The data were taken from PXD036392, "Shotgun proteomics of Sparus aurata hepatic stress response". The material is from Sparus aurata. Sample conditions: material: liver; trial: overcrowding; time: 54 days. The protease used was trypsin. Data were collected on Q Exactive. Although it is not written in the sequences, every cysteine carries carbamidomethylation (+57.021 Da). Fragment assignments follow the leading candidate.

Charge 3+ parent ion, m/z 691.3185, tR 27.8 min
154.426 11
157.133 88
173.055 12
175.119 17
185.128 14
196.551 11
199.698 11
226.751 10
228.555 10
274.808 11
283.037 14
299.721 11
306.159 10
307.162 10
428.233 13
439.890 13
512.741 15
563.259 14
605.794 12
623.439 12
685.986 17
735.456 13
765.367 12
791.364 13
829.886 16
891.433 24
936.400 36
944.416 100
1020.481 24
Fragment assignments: 175.119 (y1) | 306.159 (y2) | 563.259 (y4) | 891.433 (y7) | 1020.481 (y8) | 944.416 (y15(2+)) | 185.128 (b2) | 157.133 (a2)
Best hit: AIDDENRTHESQIQEMR
How sure: high, 90%
PTMs: none
Chemical formula: C82H134N28O33S
Calculated mass: 2070.9389 Da
Bonds covered: 6 of 16
Residues whose order the peaks leave open: A1-I2, D3-H9, S11-I13, Q14-E15